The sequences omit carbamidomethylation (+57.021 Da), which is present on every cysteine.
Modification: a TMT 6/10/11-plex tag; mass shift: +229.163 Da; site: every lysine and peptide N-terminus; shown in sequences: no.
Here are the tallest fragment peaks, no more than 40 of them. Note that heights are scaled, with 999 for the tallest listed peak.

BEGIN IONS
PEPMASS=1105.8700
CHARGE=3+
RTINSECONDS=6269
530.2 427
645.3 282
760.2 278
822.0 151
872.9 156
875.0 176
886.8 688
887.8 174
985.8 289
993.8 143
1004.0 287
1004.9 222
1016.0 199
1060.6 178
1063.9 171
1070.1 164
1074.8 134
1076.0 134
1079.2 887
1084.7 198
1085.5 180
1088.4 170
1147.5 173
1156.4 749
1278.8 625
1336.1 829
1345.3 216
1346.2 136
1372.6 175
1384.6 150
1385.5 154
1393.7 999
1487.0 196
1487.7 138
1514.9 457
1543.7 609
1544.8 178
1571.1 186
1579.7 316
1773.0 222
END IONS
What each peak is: y4 at 530.2; y5 at 645.3; y6 at 760.2; y15^2 or b13^2 at 886.8; b15^2 or y25-H2O^3 at 985.8; b18-H2O^2 at 1147.5; b18^2 at 1156.4; b20^2 at 1278.8; b21^2 at 1336.1; y11 at 1345.3; y11 M+1 at 1346.2; y23^2 at 1372.6; b22-H2O^2 at 1384.6; b22^2 at 1393.7; y25^2 at 1487.0; b24^2 at 1514.9; y13 at 1543.7; b25^2 at 1571.1; b13 at 1773.0
Peptide matches:
- LTEENTTLREQVEPTPEDEDDDIELR, probability 99%
PTMs: only the fixed ones
Molecular formula: C135[13C]4H224N35[15N]O57
Calculated mass: 3314.5841 Da
Intensity explained: 63%
Cleavages seen: 10 of 25
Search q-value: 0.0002
Protein's organism: Homo sapiens
Precursor neutral mass: 3314.588 Da
Order not shown by the fragments: T2-E3, E4-E13, P14-T15, P16-D18, E19-D20, I23-E24

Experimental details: Sample origin: Homo sapiens. The sample: run type: fraction series; material: hiPSC-derived pancreatic endocrine cells and adult pancreatic islets (mixed in TMT pool); extract: basic pH reversed-phase peptide fraction. Digestion: trypsin. Run on Orbitrap Fusion, fragmented with CID. MS2 resolution: low (0.5 m/z tolerance).